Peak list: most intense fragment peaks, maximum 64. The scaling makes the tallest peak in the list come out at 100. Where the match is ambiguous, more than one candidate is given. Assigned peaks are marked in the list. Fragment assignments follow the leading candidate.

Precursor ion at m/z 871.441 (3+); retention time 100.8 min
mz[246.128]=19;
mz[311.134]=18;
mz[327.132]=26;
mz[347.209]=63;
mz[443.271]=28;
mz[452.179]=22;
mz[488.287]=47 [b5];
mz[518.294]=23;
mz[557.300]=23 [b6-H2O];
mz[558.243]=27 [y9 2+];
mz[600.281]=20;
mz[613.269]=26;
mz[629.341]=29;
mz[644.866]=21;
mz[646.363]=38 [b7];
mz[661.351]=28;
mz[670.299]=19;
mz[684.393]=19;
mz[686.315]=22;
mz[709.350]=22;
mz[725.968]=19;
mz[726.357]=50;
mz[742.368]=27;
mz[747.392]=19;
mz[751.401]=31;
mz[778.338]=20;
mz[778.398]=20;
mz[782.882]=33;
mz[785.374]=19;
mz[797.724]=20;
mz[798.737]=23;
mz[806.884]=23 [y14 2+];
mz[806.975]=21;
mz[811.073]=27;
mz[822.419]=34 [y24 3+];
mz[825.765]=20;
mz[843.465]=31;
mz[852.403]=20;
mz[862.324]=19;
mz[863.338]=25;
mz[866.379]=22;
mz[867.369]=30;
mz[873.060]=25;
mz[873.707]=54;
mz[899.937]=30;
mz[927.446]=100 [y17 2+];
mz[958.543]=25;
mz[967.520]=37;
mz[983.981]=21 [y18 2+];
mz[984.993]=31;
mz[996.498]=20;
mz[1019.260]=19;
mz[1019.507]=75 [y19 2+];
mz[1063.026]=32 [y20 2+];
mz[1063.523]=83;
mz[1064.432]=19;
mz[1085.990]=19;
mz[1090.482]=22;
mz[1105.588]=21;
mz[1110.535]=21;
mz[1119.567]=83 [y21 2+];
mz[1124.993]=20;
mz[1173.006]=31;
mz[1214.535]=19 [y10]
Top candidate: FAGVLSALGLALADVVHEMQEPC[+57.0215]GK
Est. probability: 0.90
Next best: none
Formula: C115H186N30O35S2
Theoretical neutral mass: 2611.3138 Da
Matched intensity: 27%
Backbone bonds with an ion: 9 of 24
Observed mass: 2611.301 Da

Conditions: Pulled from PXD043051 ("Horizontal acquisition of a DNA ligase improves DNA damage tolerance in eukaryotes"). The sample originates from Adineta vaga. The sample: material: whole animal soluble protein extract. The enzyme used for digestion was trypsin. The instrument in this experiment was timsTOF Pro.